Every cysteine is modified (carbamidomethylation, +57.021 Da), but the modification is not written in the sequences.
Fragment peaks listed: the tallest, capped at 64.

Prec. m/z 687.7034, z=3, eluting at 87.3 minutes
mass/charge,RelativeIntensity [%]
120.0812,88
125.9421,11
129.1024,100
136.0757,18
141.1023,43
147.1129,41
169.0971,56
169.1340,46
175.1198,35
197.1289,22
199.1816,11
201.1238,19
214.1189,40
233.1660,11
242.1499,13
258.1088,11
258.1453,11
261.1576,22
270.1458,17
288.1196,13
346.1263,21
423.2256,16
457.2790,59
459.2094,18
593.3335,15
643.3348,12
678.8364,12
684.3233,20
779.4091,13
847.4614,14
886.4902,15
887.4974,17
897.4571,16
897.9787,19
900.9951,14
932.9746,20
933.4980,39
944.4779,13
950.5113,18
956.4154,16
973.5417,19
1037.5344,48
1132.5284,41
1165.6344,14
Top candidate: VPATDVEALKSPLM[+15.9949]GLFEK
Confidence: probable, 90%
Molecular formula: C93H153N21O29S; Calculated monoisotopic mass: 2060.0864 Da; Precursor error: +1.0 ppm; Matched intensity: 41%; Bond coverage: 7 of 18; Observed mass: 2060.088 Da; Order taken from the database: V1-P2, A3-L9, P12-M14, G15-L16, F17-E18
Marked peaks: y1-H2O 129.10 | imm(F) 120.08 | y9 1037.53 | a2 169.13 | y1 147.11 | b2 197.13 | y9-CH4SO 973.54 | y8 950.51 | internal PAT 270.15 | y3 423.23 | y5 593.33 | y10 1165.63 | internal ATD 288.12 | y2-H2O 258.15

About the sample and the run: The sample was prepared from Solanum lycopersicum. Conditions of this sample: strain: Micro-Tom; material: stamens from 10 mm floral buds. Protease: trypsin. Instrument | Q Exactive.